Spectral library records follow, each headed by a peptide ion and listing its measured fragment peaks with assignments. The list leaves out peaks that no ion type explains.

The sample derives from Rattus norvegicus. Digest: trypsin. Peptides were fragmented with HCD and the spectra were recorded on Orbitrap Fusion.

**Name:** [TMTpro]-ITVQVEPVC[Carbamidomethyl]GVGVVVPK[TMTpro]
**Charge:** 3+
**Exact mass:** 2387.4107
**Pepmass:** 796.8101
  157.097	182 <internal-GV>
  169.133	1138 <internal-PV-CO>
  197.128	638 <internal-PV>
  199.144	172 <internal-VV>
  218.059	589 <internal-C[Carbamidomethyl]G>
  228.134	154 <internal-VQ>
  229.118	307 <internal-VE>
  256.165	627 <internal-VGV>
  274.690	576 <y2++>
  305.214	809 <intact tag>
  313.187	171 <internal-GVGV>
  317.127	901 <internal-VC[Carbamidomethyl]G>
  357.159	1001 <internal-PVC[Carbamidomethyl]>
  374.149	605 <internal-C[Carbamidomethyl]GVG>
  390.303	357 <a1>
  414.180	866 <internal-PVC[Carbamidomethyl]G>
  418.298	1465 <b1>
  451.320	1828 <y1>
  501.335	218 <y7++>
  513.249	334 <internal-PVC[Carbamidomethyl]GV>
  519.346	995 <b2>
  548.372	9999 <y2>
  570.270	453 <internal-PVC[Carbamidomethyl]GVG>
  590.419	186 <a3>
  600.404	396 <b3-H2O>
  618.414	1777 <b3>
  647.441	1706 <y3>
  718.478	207 <a4>
  746.472	3232 <b4>
  746.510	837 <y4>
  845.541	1736 <b5>
  902.598	475 <y6>
  946.589	257 <a6>
  974.583	5829 <b6>
  1170.704	702 <b8>
Certainty: 0.99

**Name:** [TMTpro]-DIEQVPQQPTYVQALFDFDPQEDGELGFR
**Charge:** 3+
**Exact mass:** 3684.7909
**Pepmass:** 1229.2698
  120.081	451 <immonium F>
  136.076	452 <immonium Y>
  171.113	258 <internal-LG>
  175.119	682 <y1>
  181.097	641 <internal-PT-H2O>
  198.123	259 <internal-PQ-CO>
  199.107	417 <internal-PT>
  226.118	2012 <internal-PQ>
  228.134	261 <internal-QV>
  257.124	286 <internal-QQ>
  263.102	241 <internal-FD>
  299.171	440 <internal-VQA>
  313.187	288 <internal-QAL>
  322.187	330 <y2>
  337.150	435 <internal-PQE-H2O>
  344.160	894 <internal-PTY-H2O>
  354.177	3393 <internal-PQQ>
  355.161	254 <internal-PQE>
  362.171	1167 <internal-PTY>
  379.209	981 <y3>
  391.197	290 <internal-YVQ>
  420.241	1557 <b1>
  461.239	658 <internal-PTYV>
  470.188	276 <internal-DPQE>
  492.293	1075 <y4>
  533.325	770 <b2>
  552.277	342 <internal-PQQPT>
  589.298	691 <internal-PTYVQ>
  656.251	294 <internal-PQEDGE>
  660.335	460 <internal-PTYVQA>
  662.367	2013 <b3>
  678.356	2968 <y6>
  715.340	299 <internal-PQQPTY>
  762.431	868 <a4>
  790.426	6630 <b4>
  793.383	659 <y7>
  861.499	1394 <a5>
  871.483	309 <b5-H2O>
  889.494	9999 <b5>
  922.426	394 <y8>
  1114.605	715 <b7>
  1129.527	300 <y10-H2O>
  1147.536	6659 <y10>
  1242.663	1308 <b8>
  1262.564	778 <y11>
  1409.631	461 <y12>
  1524.659	536 <y13>
  1671.727	362 <y14>
Certainty: 0.99

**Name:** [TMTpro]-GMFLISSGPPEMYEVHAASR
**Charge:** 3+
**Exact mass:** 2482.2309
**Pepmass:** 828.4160
  120.081	1065 <immonium F>
  175.119	1702 <y1>
  212.103	1271 <internal-AAS-H2O>
  230.114	1722 <internal-AAS>
  305.215	2994 <intact tag>
  324.155	1567 <internal-PPE>
  333.188	1057 <y3>
  362.236	3254 <b1>
  404.225	1447 <y4>
  493.276	3163 <b2>
  541.284	1621 <y5>
  640.346	9572 <b3>
  645.300	1352 <y11++>
  693.827	3592 <y12++>
  725.433	1252 <a4>
  753.428	9999 <b4>
  769.395	1165 <y7>
  866.512	2996 <b5>
  932.458	2304 <y8>
  1063.498	2274 <y9>
  1289.592	4489 <y11>
  1386.647	1166 <y12>
Certainty: 0.99

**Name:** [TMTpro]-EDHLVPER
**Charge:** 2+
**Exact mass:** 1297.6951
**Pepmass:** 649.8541
  158.092	272 <y1-NH3>
  175.119	3942 <y1>
  199.107	337 <internal-PE-CO>
  227.102	825 <internal-PE>
  251.150	685 <internal-HL>
  253.093	251 <internal-DH>
  287.135	363 <y2-NH3>
  350.218	938 <internal-HLV>
  366.177	731 <internal-DHL>
  383.204	231 <y3-H2O>
  384.188	2754 <y3-NH3>
  400.217	920 <b4++>
  401.214	3991 <y3>
  434.257	790 <b1>
  449.751	316 <b5++>
  465.245	347 <internal-DHLV>
  483.256	289 <y4-NH3>
  500.282	1009 <y4>
  549.283	3623 <b2>
  613.366	630 <y5>
  640.849	358 <p-H2O++>
  658.347	444 <a3>
  686.342	2868 <b3>
  733.399	344 <y6-NH3>
  750.425	9999 <y6>
  771.431	662 <a4>
  799.426	2102 <b4>
  848.427	227 <y7-NH3>
  865.451	1335 <y7>
  870.500	272 <a5>
  898.494	1620 <b5>
Certainty: 0.99

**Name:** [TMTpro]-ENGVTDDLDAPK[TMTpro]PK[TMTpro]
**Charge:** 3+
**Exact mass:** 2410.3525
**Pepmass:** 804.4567
  305.214	2686 <intact tag>
  332.109	673 <internal-TDD>
  406.262	591 <a1>
  434.257	2347 <b1>
  451.320	1783 <y1>
  520.305	292 <a2>
  530.362	1657 <y2-H2O>
  539.367	2856 <y4++>
  548.300	1070 <b2>
  548.372	9999 <y2>
  574.886	4013 <y5++>
  601.399	1501 <internal-APK[TMTpro]>
  605.321	1931 <b3>
  632.398	440 <y6++>
  676.394	945 <a4>
  688.941	286 <y7++>
  704.389	2124 <b4>
  746.454	282 <y8++>
  746.956	334 <y8++ iso1>
  920.464	1096 <b6>
  932.499	503 <b12++>
  980.675	354 <y3>
  1035.491	1895 <b7>
  1077.726	1492 <y4>
  1148.577	393 <b8>
  1148.763	570 <y5>
  1246.583	312 <b9-NH3>
  1263.601	2474 <b9>
  1334.638	866 <b10>
Certainty: 0.99